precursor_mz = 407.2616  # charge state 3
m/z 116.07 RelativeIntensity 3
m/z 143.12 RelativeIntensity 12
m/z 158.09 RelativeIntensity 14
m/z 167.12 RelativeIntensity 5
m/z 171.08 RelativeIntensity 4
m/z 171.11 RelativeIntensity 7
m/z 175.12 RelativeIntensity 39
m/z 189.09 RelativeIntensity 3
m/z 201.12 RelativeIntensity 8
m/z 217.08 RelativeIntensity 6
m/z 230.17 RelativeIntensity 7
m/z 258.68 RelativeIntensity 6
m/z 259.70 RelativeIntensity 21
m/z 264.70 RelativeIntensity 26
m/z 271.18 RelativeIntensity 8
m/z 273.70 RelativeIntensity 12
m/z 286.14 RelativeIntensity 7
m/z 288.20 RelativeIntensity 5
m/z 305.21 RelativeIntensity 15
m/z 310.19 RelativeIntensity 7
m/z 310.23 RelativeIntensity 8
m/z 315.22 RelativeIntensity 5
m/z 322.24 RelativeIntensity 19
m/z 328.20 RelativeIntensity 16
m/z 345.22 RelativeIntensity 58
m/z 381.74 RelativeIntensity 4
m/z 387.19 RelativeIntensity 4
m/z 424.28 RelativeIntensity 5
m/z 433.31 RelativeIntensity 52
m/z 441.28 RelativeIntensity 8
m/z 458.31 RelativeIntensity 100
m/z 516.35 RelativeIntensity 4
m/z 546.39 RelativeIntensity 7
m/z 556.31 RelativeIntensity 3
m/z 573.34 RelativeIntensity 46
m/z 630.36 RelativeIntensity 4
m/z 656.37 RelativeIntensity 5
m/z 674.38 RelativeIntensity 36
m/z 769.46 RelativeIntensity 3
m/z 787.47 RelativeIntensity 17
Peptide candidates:
* [TMTpro]-KLTDIGIR | confident, 99%
Chemical formula: C48[13C]7H99N13[15N]2O15
Share of listed intensity explained: 84%
Cleavages seen: 7 of 7
Protein match: Long-chain specific acyl-CoA dehydrogenase, mitochondrial (Acadl, A0A0R4J083)
Organism: Mus musculus
Observed mass: 1218.763 Da
Residues whose order the peaks leave open: none
Fragment ions: 175.12 y1 +R; 288.20 y2 +I; 345.22 y3 +G; 458.31 y4 +I; 573.34 y5 +D; 674.38 y6 +T; 787.47 y7 +L; 433.31 b1 +[TMTpro]-K; 546.39 b2 +L; 273.70 b2^2; 381.74 b4^2 +TD; 158.09 y1-17; 271.18 y2-17; 328.20 y3-17; 441.28 y4-17; 556.31 y5-17; 656.37 y6-18; 769.46 y7-18; 264.70 b2-18^2; 315.22 b3-18^2; 143.12 int. IG-28; 171.11 int. IG; 189.09 int. TD-28; 217.08 int. TD; 286.14 int. DIG; 387.19 int. TDIG; 305.21 intact tag

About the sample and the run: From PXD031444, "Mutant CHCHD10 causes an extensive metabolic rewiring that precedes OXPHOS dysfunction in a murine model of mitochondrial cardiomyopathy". Organism(s): Mus musculus. Digestion was done with trypsin. Instrument: Orbitrap Fusion Lumos; fragmentation: HCD.